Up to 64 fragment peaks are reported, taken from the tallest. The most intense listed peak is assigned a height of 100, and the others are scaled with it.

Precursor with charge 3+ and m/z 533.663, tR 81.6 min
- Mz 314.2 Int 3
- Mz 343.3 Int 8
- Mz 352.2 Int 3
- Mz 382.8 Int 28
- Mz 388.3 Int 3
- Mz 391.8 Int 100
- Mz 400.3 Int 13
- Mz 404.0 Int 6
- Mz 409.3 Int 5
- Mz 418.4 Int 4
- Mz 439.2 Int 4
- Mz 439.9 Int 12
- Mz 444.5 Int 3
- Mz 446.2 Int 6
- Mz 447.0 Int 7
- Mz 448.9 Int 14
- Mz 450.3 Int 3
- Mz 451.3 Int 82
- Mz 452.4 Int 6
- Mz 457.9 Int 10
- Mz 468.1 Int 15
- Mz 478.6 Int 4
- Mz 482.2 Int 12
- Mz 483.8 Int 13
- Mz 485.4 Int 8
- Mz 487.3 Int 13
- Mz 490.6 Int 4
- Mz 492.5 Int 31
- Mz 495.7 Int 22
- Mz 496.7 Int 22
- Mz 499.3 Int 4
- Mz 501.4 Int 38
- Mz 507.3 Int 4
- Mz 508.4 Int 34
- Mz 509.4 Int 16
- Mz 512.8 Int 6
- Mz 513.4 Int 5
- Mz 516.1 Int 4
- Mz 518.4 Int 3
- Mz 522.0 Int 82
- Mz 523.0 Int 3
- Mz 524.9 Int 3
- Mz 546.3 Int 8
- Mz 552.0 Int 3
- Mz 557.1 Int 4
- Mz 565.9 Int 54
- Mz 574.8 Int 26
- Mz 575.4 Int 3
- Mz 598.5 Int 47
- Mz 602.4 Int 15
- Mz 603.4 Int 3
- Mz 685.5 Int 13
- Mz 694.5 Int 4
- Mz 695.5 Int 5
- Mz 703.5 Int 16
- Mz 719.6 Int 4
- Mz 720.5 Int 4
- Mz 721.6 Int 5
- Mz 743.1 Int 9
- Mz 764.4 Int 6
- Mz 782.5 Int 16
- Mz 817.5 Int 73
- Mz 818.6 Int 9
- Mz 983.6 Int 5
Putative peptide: [+304.2071]-LLATNPSFK[+304.2071] 0.99
Formula: C62[13C]14H125N13[15N]4O19 | Intensity explained: 64% | Source protein: Rho guanine nucleotide exchange factor 26 (ARHGEF26, Q96DR7) | Taxon: Homo sapiens | Precursor neutral mass: 1597.967 Da | Order not shown by the fragments: L2-A3
Interpreted peaks: 451.3 y1 +K[+304.2071] | 598.5 y2 +F | 685.5 y3 +S | 782.5 y4 +P | 391.8 y4^2 | 499.3 y6^2 +TN | 418.4 b1 +[+304.2071]-L | 602.4 b3 +LA | 703.5 b4 +T | 817.5 b5 +N | 409.3 b5^2 | 457.9 b6^2 +P | 501.4 b7^2 +S | 574.8 b8^2 +F | 382.8 y4-H2O^2 | 439.9 y5-H2O^2 | 513.4 b2-H2O | 400.3 b5-H2O^2 | 983.6 b7-H2O | 492.5 b7-H2O^2 | 565.9 b8-H2O^2 | 343.3 y3^2 or b4-H2O^2 | 448.9 y5^2 or b6-H2O^2 | 452.4 y1+i | 603.4 b3+i | 818.6 b5+i

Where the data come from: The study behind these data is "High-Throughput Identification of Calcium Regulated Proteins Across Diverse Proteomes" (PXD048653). Origin (species): Homo sapiens. Proteome integral solubility alteration (PISA) thermal stability assays were used to find proteins whose thermostability changes with calcium, across human cell lysate, yeast lysate and mouse mitochondria. In these runs, HEK293T lysates treated with EGTA, calcium, magnesium or calcium plus magnesium were heated over a 42-62 °C gradient, and the soluble fractions were TMTpro-multiplexed and fractionated. Conditions of this sample: strain: HEK293T; material: cell lysate, soluble fraction after heating; treatment: thermal gradient 42-62 °C (PISA); fraction: 3. Cleaved with trypsin. Precursors were fragmented using CID; instrument: Orbitrap Eclipse. Fragment tolerance: 0.5 m/z.